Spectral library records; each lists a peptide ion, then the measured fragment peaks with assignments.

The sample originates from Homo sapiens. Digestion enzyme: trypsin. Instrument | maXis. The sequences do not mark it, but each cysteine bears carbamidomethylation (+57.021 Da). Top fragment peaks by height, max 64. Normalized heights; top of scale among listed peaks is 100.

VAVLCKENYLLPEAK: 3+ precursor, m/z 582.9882
269.554   6%
274.120   6% (internal LC)
289.132   8% (internal CK)
384.181   6%
418.189   9%
420.226   7%
444.247   100% (y4)
490.226   8%
494.187   8%
500.759   12%
514.746   10%
532.246   11%
542.288   7%
555.283   6%
557.328   32% (y5)
558.339   7%
573.819   6%
579.324   6%
585.317   6%
586.268   6%
619.318   7%
624.648   6%
628.271   9%
640.314   6%
645.302   8%
648.309   8%
670.415   36% (y6)
682.327   8%
699.408   8%
730.900   9%
740.896   12%
743.364   6%
771.389   11%
779.434   6%
788.945   15%
789.431   32%
815.406   12%
824.445   30% (y14(2+))
867.398   7%
914.470   6% (b8)
921.458   9%
929.444   17%
964.460   7%
1005.537   6%
1009.512   6%
1015.476   10%
1017.421   8%
1035.534   10%
1067.507   7%
1076.562   19% (y9)
1079.623   6%
1099.546   6%
1133.596   14%
1150.559   10%
1164.622   18%
1187.614   11%
1204.659   12% (y10)
1347.638   10%
1364.702   67% (y11)
1365.682   42%
1477.754   82% (y12)
1561.764   15%
1578.840   7%
1580.842   6%
Match confidence: 99%